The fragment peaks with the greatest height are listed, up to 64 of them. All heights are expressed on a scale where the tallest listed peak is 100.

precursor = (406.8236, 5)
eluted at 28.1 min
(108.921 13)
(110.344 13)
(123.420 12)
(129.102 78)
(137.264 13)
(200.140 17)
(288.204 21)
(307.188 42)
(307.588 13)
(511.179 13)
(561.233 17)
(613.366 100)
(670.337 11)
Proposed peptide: GFKSDIEIAQEAKPLDIR, probability 60%
Precursor neutral mass: 2029.082 Da
Peak labels: y2 +IR at 288.204; y5 +PLD at 613.366; y5^2 at 307.188; int(AK) at 200.140

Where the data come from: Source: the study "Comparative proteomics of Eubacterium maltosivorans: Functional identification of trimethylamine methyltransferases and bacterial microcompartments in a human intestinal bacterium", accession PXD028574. Taxon: Eubacterium maltosivorans. Experimental condition: material: cells; medium: basal medium with 2.5 g/L peptone and 2.5 g/L yeast extract; treatment: betaine; dose: 20 mM; time: late exponential phase. Proteins were subjected to digestion with trypsin. The peptide ions were fragmented by HCD; the mass spectrometer was Orbitrap Exploris 480.